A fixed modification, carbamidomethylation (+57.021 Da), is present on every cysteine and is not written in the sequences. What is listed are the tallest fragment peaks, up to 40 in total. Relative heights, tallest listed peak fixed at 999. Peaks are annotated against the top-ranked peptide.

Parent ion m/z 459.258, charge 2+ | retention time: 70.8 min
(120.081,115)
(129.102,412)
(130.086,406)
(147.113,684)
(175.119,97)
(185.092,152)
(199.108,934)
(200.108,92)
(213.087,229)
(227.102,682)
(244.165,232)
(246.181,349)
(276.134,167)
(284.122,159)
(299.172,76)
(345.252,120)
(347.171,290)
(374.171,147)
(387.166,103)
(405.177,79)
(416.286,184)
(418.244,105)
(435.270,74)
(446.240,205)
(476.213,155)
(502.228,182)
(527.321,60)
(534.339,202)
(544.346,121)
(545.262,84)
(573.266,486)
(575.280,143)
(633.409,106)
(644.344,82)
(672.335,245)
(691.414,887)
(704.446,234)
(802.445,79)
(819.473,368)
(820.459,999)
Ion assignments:
120.081 → immonium F
129.102 → y1-H2O
130.086 → y1-NH3
147.113 → y1
199.108 → a2
227.102 → b2
246.181 → y2
276.134 → int FQ
299.172 → int QAV
345.252 → y3
347.171 → int FQA
374.171 → b3
387.166 → int EFQ-H2O
405.177 → int EFQ
416.286 → y4
446.240 → int FQAV
476.213 → int EFQA
502.228 → b4
527.321 → y5-NH3
544.346 → y5
573.266 → b5
644.344 → a6
672.335 → b6
691.414 → y6
802.445 → y7-H2O
820.459 → y7
Candidates, best first: {"PEFQAVVK": 0.99}
Formula: C43H68N10O12
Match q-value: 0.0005
Source protein: Apolipoprotein A-II (apoa2, A0A8P4KSP4)
Protein's organism: Dicentrarchus labrax
Stretches of unproven order: none

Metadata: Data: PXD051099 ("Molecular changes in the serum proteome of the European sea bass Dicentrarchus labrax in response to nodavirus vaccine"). The material is from Dicentrarchus labrax. Recorded for this sample: material: blood serum. Enzyme used for proteolysis: trypsin. Run on Orbitrap Exploris 480.